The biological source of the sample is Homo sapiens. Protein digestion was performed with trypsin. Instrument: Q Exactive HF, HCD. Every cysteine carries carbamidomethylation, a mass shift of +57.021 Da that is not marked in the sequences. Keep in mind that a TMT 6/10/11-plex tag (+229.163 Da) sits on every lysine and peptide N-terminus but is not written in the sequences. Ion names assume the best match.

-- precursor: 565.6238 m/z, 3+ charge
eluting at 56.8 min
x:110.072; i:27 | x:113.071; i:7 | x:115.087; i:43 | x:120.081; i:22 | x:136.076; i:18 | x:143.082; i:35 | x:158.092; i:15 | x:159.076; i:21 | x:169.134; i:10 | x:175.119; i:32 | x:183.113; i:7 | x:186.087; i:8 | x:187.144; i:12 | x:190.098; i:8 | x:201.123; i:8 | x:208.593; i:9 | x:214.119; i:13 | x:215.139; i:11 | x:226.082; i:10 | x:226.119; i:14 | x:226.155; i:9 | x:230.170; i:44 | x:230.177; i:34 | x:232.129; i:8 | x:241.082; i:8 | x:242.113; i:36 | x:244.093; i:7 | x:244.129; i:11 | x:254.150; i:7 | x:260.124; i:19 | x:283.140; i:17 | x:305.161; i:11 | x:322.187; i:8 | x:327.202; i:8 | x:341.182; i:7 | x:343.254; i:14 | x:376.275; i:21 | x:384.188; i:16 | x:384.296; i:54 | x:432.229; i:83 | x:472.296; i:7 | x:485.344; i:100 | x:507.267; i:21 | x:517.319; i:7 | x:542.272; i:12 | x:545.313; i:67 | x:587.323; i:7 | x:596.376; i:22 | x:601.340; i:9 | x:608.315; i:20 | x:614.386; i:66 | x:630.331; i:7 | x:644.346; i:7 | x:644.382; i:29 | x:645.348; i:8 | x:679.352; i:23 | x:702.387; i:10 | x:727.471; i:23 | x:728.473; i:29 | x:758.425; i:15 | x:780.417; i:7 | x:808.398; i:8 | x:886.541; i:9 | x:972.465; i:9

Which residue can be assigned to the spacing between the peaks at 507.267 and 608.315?
Between the peaks lies a gap of 101.048, matching threonine (T), for which the residue mass is 101.048.

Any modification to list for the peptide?
No modification to report.

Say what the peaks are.
120.081 (Imm-F), 158.092 (y1-NH3), 175.119 (y1), 230.170 (whole tag), 305.161 (y2-NH3), 322.187 (y2), 327.202 (int(LVN)), 384.188 (y10^3+), 432.229 (b2), 507.267 (y4), 517.319 (a3), 545.313 (b3), 608.315 (y5), 644.382 (b4), 679.352 (y6), 758.425 (b5), 808.398 (y7)

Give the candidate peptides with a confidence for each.
SDLVNEEATGQFR - 99%